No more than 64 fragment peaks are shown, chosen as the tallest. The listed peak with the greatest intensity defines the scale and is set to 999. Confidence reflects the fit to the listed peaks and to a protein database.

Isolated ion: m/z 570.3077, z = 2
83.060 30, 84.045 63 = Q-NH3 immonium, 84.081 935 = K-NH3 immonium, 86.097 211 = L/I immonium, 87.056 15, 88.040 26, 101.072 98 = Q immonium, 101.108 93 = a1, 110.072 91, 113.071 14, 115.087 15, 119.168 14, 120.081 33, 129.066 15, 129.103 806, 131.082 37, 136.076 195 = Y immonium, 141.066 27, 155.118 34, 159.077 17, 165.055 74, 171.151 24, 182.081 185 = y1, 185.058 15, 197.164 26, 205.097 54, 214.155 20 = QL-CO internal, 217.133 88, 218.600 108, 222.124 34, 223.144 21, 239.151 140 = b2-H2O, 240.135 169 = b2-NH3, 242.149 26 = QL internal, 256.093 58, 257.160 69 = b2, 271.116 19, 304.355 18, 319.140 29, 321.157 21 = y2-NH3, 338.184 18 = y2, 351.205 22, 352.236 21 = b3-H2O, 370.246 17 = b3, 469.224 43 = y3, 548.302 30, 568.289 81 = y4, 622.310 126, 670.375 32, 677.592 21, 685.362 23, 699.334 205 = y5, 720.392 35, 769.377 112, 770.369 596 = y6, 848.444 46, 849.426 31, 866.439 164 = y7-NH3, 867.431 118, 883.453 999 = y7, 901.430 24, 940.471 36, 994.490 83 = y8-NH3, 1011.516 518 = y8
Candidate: KQLAMVMRY
Estimated probability: 0.99
PTMs: none
Chemical formula: C50H86N14O12S2
Calculated mass: 1138.5991 Da
Mass error: +1.5 ppm
Matched intensity: 67%
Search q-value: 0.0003
Species: Homo sapiens
Observed mass: 1138.601 Da

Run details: The sample originates from Homo sapiens. The spectra come from peptides that were not subjected to protease digestion. Mass spectrometer: orbitrap.